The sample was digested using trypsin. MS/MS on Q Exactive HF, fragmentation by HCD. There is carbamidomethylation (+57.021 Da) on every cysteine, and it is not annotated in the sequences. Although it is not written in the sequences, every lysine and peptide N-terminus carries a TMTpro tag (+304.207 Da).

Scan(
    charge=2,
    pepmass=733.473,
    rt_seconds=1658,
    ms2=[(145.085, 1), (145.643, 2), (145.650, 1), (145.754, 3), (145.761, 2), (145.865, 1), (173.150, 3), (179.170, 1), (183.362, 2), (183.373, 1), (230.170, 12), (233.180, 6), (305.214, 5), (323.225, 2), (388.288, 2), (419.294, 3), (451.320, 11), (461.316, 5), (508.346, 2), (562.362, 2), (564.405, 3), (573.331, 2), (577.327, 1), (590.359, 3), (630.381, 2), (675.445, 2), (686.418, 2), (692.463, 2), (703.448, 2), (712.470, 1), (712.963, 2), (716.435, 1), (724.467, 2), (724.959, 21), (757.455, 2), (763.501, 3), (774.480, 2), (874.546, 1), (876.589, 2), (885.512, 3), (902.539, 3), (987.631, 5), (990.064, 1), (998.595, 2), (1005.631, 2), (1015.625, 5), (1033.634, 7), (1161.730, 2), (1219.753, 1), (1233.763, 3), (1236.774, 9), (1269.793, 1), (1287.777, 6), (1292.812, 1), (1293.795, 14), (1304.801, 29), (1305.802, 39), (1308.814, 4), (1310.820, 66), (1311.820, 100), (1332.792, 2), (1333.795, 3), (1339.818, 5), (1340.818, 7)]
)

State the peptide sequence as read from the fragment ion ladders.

The precursor has m/z 733.473 and charge 2+, which gives a neutral mass of 1464.931 Da.

y series, C-terminal end first, starting from the mass of water plus a proton (19.018):
y1 451.320: +432.302 = K(+304.21)
y2 564.405: +113.085 = L/I
y3 692.463: +128.058 = Q
y4 763.501: +71.038 = A
y5 876.589: +113.088 = L/I
y6 1005.631: +129.042 = E
Subtracting the last y ion from MH+: 460.31 = R with the terminal +304.21

b ions: N-terminus first, starting mass one proton (1.007):
b1 461.316: +460.309 = R with the terminal +304.21
b2 590.359: +129.043 = E
b3 703.448: +113.089 = L/I
b4 774.480: +71.032 = A
b5 902.539: +128.059 = Q
b6 1015.625: +113.086 = L/I
Final b -> MH+ less water: 432.30 = K(+304.21)

The match is the peptide REIAQLK. Its calculated mass is 1464.927 Da. Note that the steps do not separate L from I.

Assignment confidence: confident
Fragment matches:
724.96	precursor-NH3^2
451.32	y1
987.63	a6
305.21	intact tag
461.32	b1
1015.63	b6
902.54	b5
885.51	b5-NH3
590.36	b2
763.50	y4
564.41	y2
686.42	b3-NH3
724.47	precursor-H2O^2
757.46	b4-NH3
1005.63	y6
774.48	b4
675.45	a3
573.33	b2-NH3
876.59	y5
998.60	b6-NH3
562.36	a2
703.45	b3
692.46	y3
874.55	a5